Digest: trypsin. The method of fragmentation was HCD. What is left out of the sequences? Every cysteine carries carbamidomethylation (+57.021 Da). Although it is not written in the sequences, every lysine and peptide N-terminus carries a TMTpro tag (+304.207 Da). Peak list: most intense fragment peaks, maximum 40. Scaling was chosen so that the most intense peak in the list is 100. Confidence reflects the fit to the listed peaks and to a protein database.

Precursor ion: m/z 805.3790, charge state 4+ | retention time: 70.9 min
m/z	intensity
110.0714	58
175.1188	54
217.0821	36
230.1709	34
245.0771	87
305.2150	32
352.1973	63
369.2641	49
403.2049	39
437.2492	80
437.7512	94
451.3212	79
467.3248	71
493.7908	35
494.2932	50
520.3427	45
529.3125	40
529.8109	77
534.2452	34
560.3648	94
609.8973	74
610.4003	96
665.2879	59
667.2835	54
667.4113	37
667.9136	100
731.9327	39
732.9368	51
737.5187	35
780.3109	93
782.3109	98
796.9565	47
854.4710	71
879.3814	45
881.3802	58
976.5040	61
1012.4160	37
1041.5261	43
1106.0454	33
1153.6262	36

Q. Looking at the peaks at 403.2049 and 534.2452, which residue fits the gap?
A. The two peaks differ by 131.0403; this matches methionine (M), residue mass 131.0405.

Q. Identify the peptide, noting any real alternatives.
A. KPVWVDEEDEDEEMVDMMNNR
Estimated confidence: 99%
Other contenders: n/a

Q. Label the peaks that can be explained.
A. 175.1188: y1 | 305.2150: intact tag | 369.2641: b1^2 | 403.2049: y3 | 467.3248: b3^2 | 534.2452: y4 | 560.3648: b4^2 | 609.8973: b5^2 | 610.4003: b5^2 M+1 | 665.2879: y5 | 667.4113: b6^2 | 731.9327: b7^2 | 737.5187: b1 | 780.3109: y6 | 879.3814: y7